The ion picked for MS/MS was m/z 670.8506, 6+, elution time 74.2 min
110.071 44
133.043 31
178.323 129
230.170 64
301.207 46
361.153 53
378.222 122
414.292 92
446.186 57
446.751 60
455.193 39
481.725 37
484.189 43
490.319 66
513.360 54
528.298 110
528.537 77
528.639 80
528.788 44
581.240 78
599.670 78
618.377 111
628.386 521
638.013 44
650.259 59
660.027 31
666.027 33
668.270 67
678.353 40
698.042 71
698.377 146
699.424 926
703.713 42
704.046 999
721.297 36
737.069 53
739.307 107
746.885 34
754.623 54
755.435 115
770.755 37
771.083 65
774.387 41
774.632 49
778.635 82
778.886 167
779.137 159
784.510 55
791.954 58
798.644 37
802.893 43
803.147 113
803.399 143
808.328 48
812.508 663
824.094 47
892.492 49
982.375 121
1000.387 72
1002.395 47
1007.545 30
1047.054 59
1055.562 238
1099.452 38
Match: (+229.16)-AIVDALPPPC(+57.02)ESAC(+57.02)TVPTDVDK(+229.16)WFHHQK(+229.16)N
ID confidence: secure
Molecular formula: C171[13C]12H282N43[15N]3O51S2 | Theoretical neutral mass: 4019.0642 Da | Precursor error: -1.1 ppm | Matched intensity: 67% | Backbone bonds with an ion: 17 of 28 | Taxon: Homo sapiens | Precursor neutral mass: 4019.060 Da | Stretches of unproven order: P7-A13, P17-T18, V20-D21, K22-F24, K28-N29
Annotation: 704.05: y13+++; 699.42: b5; 812.51: b6; 628.39: b4; 1055.56: y13++; 378.22: y4++; 755.44: y4; 618.38: y3; 414.29: b2; 581.24: PPPC(+57.02)E internal; 599.67: y10+++; 668.27: PPPC(+57.02)ES internal; 490.32: y2; 771.08: y15+++ isotope; 230.17: intact tag; 446.75: y5++; 1047.05: y13-NH3++; 791.95: y8++; 784.51: a6; 513.36: b3; 737.07: y14+++; 361.15: C(+57.02)TV internal; 892.49: y5; 824.09: y16+++; 301.21: b1; 110.07: H immonium; 638.01: y11+++; 484.19: PPC(+57.02)E internal; 770.76: y15+++; 133.04: C(cam) immonium

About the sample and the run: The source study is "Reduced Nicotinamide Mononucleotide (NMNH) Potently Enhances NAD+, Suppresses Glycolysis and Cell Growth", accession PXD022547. The sample under study is from Homo sapiens. Proteolysis: trypsin. Instrument = Orbitrap Fusion Lumos; fragmentation = HCD.